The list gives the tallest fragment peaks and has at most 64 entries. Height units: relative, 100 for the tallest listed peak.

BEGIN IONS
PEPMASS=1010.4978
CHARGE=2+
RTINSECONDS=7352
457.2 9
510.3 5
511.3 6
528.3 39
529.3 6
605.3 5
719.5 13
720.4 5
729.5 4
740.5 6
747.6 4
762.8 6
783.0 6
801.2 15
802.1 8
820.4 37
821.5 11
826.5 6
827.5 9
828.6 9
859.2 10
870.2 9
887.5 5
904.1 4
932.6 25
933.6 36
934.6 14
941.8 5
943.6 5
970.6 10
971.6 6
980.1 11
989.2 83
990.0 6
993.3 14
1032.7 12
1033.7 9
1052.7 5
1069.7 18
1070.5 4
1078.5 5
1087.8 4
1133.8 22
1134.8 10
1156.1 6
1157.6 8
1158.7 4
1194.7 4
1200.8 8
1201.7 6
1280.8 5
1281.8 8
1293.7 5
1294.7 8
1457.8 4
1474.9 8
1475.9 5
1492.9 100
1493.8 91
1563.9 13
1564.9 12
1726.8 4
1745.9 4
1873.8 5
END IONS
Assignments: 457.2 -> b4, 510.3 -> b5-H2O, 511.3 -> b5-NH3, 528.3 -> b5, 529.3 -> b5 13C, 605.3 -> y5, 719.5 -> y6, 720.4 -> y6 13C, 740.5 -> b7, 820.4 -> y7, 821.5 -> y7 13C, 887.5 -> b8, 904.1 -> y16++, 932.6 -> y17++, 933.6 -> y8, 934.6 -> y8 13C, 970.6 -> b9-H2O, 1032.7 -> y9, 1033.7 -> y9 13C, 1069.7 -> b10-H2O, 1087.8 -> b10, 1133.8 -> y10, 1134.8 -> y10 13C, 1200.8 -> b11, 1201.7 -> b11 13C, 1280.8 -> y11, 1474.9 -> y13-H2O or a14, 1492.9 -> y13, 1493.8 -> y13 13C, 1563.9 -> y14, 1564.9 -> y14 13C, 1726.8 -> b16-H2O
Peptide call: (+57.02)-VGDQAPDFTVLTNSLEEK (75%)
Precursor neutral mass: 2018.981 Da

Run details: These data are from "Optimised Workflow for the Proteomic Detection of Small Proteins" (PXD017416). The biological source of the sample is Bacillus subtilis subsp. subtilis str. 168. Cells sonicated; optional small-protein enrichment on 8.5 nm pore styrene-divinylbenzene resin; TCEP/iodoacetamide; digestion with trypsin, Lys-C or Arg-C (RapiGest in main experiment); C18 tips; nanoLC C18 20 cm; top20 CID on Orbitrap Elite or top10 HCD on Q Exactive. Experimental condition: strain: 168 trp+; material: cells; extract: Lys-C digest; method: LTQ Orbitrap Elite, CID. enzyme=trypsin. Fragmentation was carried out by CID. Fragment masses are of low resolution, good to about 0.5 m/z.